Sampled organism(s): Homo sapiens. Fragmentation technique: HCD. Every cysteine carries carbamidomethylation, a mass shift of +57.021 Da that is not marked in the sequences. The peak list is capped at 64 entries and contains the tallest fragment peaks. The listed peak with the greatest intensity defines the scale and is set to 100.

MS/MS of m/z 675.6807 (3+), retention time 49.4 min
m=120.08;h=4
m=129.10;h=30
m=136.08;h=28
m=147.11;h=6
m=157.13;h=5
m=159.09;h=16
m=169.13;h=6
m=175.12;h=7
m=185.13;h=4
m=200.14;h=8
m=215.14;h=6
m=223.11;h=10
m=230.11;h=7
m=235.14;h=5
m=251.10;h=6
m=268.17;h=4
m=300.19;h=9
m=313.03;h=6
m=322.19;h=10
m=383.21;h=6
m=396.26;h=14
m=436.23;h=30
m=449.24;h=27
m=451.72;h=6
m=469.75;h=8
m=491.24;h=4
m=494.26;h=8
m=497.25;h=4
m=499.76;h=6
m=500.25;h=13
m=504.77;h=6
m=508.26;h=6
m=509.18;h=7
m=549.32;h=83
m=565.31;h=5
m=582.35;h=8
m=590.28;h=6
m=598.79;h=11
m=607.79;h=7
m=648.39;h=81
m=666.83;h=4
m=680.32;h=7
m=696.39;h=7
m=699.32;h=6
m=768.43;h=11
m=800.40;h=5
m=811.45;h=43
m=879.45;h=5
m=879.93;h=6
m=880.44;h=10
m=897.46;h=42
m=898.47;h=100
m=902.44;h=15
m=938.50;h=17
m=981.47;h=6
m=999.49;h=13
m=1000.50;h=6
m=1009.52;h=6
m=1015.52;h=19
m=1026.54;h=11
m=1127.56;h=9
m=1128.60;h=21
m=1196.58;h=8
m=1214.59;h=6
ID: KAPVWNSDTQSYVLNFR
Confidence in the match: 99%
PTMs: none | Formula: C92H137N25O27 | Calculated monoisotopic mass: 2024.0116 Da | Error: +4.3 ppm | Protein: Tubby-related protein 3 (TULP3, O75386) | Order not fixed by the main ion series: K1-A2, P3-V4, S7-T9
Peak labels:
m=120.08;h=4 = immonium F
m=129.10;h=30 = ?
m=136.08;h=28 = immonium Y
m=147.11;h=6 = ?
m=157.13;h=5 = ?
m=159.09;h=16 = immonium W
m=169.13;h=6 = ?
m=175.12;h=7 = y1
m=185.13;h=4 = ?
m=200.14;h=8 = b2
m=215.14;h=6 = ?
m=223.11;h=10 = SY-CO internal
m=230.11;h=7 = TQ internal
m=235.14;h=5 = ?
m=251.10;h=6 = SY internal
m=268.17;h=4 = APV internal
m=300.19;h=9 = ?
m=313.03;h=6 = ?
m=322.19;h=10 = y2
m=383.21;h=6 = b7-H2O++
m=396.26;h=14 = b4
m=436.23;h=30 = y3
m=449.24;h=27 = ?
m=451.72;h=6 = ?
m=469.75;h=8 = ?
m=491.24;h=4 = b9-H2O++
m=494.26;h=8 = ?
m=497.25;h=4 = PVWN internal
m=499.76;h=6 = ?
m=500.25;h=13 = b9++
m=504.77;h=6 = y8-H2O++
m=508.26;h=6 = ?
m=509.18;h=7 = ?
m=549.32;h=83 = y4
m=565.31;h=5 = ?
m=582.35;h=8 = b5
m=590.28;h=6 = ?
m=598.79;h=11 = b11-H2O++
m=607.79;h=7 = ?
m=648.39;h=81 = y5
m=666.83;h=4 = ?
m=680.32;h=7 = b12-H2O++
m=696.39;h=7 = b6
m=699.32;h=6 = PVWNSD internal
m=768.43;h=11 = ?
m=800.40;h=5 = ?
m=811.45;h=43 = y6
m=879.45;h=5 = ?
m=879.93;h=6 = ?
m=880.44;h=10 = b8-H2O
m=897.46;h=42 = ?
m=898.47;h=100 = y7
m=902.44;h=15 = ?
m=938.50;h=17 = ?
m=981.47;h=6 = ?
m=999.49;h=13 = b9
m=1000.50;h=6 = ?
m=1009.52;h=6 = y8-NH3
m=1015.52;h=19 = ?
m=1026.54;h=11 = y8
m=1127.56;h=9 = b10
m=1128.60;h=21 = ?
m=1196.58;h=8 = b11-H2O
m=1214.59;h=6 = b11